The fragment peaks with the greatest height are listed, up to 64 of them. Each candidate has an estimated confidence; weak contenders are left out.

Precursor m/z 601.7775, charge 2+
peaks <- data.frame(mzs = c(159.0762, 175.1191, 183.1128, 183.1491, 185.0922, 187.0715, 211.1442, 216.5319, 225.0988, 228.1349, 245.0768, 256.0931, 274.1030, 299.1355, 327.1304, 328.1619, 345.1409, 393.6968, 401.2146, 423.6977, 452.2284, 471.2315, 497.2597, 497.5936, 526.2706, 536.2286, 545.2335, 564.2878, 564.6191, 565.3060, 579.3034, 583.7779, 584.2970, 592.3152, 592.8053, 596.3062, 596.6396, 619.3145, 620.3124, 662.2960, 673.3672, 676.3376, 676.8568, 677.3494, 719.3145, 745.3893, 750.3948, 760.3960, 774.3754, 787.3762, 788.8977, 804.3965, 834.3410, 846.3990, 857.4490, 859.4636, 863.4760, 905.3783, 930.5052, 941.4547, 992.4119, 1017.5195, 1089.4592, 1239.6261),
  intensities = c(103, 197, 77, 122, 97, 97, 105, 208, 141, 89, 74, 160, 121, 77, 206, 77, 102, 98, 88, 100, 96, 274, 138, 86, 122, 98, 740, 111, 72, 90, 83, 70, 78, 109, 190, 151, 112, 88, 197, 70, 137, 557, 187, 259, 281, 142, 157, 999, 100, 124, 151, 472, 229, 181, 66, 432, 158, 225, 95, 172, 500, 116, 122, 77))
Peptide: LPSADGTC[Carbamidomethyl]PER (99%)
PTMs: carbamidomethylation on C8
Error: +0.6 ppm
Share of listed intensity explained: 28%
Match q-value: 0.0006
Protein match: Agrin (AGRN, A0A3Q1LTY7)
Position in protein: 26-36
Cleavage: one end was not made by the enzyme
Order not fixed by the main ion series: T7-C8, P9-E10
Annotation: [(175.1191, "y1"), (183.1491, "a2"), (211.1442, "b2"), (256.0931, "int. SAD-H2O"), (274.1030, "int. SAD"), (345.1409, "int. ADGT"), (401.2146, "y3"), (536.2286, "y10-H2O++"), (545.2335, "y10++"), (662.2960, "y5"), (719.3145, "y6"), (834.3410, "y7"), (905.3783, "y8"), (992.4119, "y9"), (1089.4592, "y10")]

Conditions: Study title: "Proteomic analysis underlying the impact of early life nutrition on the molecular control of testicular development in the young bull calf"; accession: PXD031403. Sample organism: Bos taurus. Conditions of this sample: material: testes parenchyma. The sample was digested using trypsin. Fragmentation by HCD; spectra measured on Q Exactive.